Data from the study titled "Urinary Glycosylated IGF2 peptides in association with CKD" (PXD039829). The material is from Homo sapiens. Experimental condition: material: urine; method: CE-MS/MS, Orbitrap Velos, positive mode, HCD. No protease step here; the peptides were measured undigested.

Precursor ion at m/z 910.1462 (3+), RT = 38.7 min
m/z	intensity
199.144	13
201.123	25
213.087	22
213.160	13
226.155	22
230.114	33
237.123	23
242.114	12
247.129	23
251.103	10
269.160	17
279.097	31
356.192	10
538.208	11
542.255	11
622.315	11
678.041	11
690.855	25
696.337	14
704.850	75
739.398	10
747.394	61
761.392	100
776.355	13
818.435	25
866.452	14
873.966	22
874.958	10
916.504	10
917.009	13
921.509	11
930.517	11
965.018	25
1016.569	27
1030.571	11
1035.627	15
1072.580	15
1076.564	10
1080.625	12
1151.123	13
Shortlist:
- LENEDRRSASLHLPKLSITGTYDL - strong, 90%
Precursor mass error: -0.9 ppm
Protein match: Alpha-1-antitrypsin (SERPINA1, P01009)
Location: 300-323
Taxon: Homo sapiens
Neutral mass: 2727.417 Da
Peaks accounted for: 247.129 (y2) | 696.337 (b12-NH3 2+) | 704.850 (b12 2+) | 761.392 (b13 2+) | 873.966 (b15 2+) | 921.509 (b16-H2O 2+) | 930.517 (b16 2+) | 965.018 (b17-H2O 2+) | 1030.571 (b18 2+) | 1072.580 (b19-NH3 2+) | 1151.123 (b21-H2O 2+)